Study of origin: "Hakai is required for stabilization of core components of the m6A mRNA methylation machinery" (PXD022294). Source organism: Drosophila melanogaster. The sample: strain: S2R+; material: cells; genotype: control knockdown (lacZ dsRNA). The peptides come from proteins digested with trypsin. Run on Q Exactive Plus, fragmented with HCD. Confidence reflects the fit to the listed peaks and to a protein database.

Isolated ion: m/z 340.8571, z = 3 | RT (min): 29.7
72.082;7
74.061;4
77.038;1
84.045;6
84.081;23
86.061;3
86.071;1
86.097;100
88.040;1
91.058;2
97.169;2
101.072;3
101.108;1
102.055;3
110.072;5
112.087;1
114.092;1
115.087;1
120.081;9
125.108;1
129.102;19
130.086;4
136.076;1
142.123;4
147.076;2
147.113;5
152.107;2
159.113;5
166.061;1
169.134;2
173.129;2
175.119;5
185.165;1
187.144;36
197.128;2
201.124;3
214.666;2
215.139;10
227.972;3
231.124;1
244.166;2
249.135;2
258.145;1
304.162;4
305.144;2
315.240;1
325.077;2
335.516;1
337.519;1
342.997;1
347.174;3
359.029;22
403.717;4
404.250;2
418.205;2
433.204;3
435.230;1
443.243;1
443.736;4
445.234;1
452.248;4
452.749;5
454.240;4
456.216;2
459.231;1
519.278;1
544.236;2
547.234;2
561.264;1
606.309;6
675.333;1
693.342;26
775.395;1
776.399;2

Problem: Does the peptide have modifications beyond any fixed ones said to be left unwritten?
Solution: Nope.

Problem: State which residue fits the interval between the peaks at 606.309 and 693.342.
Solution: The separation is 87.033, consistent with serine (S) at residue mass 87.032.

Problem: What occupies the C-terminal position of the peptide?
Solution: Lysine (K).

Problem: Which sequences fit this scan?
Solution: LTLSSDKEK (0.99)

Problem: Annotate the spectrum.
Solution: {"74.06": "y1^2", "84.05": "Imm-E-18", "84.08": "Imm-K-17", "86.10": "Imm-L/I", "88.04": "Imm-D", "101.11": "Imm-K", "102.06": "Imm-E", "129.10": "y1-18", "130.09": "y1-17", "147.11": "y1", "173.13": "internal-LS-28", "187.14": "a2", "197.13": "b2-18", "201.12": "internal-LS", "215.14": "b2", "258.15": "y2-18", "347.17": "y6^2", "403.72": "y7^2", "404.25": "y3", "445.23": "y8-18^2", "454.24": "y8^2", "519.28": "y4", "606.31": "y5", "675.33": "y6-18", "693.34": "y6"}